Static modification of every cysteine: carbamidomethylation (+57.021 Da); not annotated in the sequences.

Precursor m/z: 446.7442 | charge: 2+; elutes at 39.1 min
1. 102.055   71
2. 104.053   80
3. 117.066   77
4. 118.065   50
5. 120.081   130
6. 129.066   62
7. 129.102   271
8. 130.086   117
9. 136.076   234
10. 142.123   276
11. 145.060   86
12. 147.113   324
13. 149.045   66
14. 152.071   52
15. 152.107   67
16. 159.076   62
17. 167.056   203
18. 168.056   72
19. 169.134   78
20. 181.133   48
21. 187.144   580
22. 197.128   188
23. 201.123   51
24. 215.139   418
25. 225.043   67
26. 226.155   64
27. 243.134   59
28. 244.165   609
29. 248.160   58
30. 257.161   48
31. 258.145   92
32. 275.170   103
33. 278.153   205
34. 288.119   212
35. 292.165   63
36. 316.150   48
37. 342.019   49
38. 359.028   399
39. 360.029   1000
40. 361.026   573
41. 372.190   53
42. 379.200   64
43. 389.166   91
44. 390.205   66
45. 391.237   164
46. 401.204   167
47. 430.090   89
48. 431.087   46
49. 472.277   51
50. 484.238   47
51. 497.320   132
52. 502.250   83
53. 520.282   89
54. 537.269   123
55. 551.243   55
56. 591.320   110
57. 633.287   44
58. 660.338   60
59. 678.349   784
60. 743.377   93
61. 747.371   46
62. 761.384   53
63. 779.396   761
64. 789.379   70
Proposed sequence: ITSAELMK
P(correct): 99%
Mods: none; Elemental formula: C38H69N9O13S; Calculated mass: 891.4736 Da; Cleavages seen: 7 of 7
Ions assigned: 102.055 imm. E; 104.053 imm. M; 129.102 y1-H2O; 130.086 y1-NH3; 147.113 y1; 187.144 a2; 197.128 b2-H2O; 215.139 b2; 278.153 y2; 288.119 internal SAE; 389.166 internal TSAE; 390.205 y7++; 391.237 y3; 401.204 internal SAEL; 484.238 b5-H2O; 502.250 b5; 520.282 y4; 591.320 y5; 660.338 y6-H2O; 678.349 y6; 761.384 y7-H2O; 779.396 y7

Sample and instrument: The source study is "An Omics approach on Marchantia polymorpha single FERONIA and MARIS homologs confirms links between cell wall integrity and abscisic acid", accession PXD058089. Species: Marchantia polymorpha. Sample details: run type: fraction series; material: thallus with rhizoids; pooled conditions: Tak-1, Tak-2, Mpfer-1, Mpmri-1; extract: strong cation exchange fractionation; fraction: SCX fraction 5. The peptides come from proteins digested with trypsin. The mass spectrometer used was Q Exactive Plus, with HCD as the fragmentation method.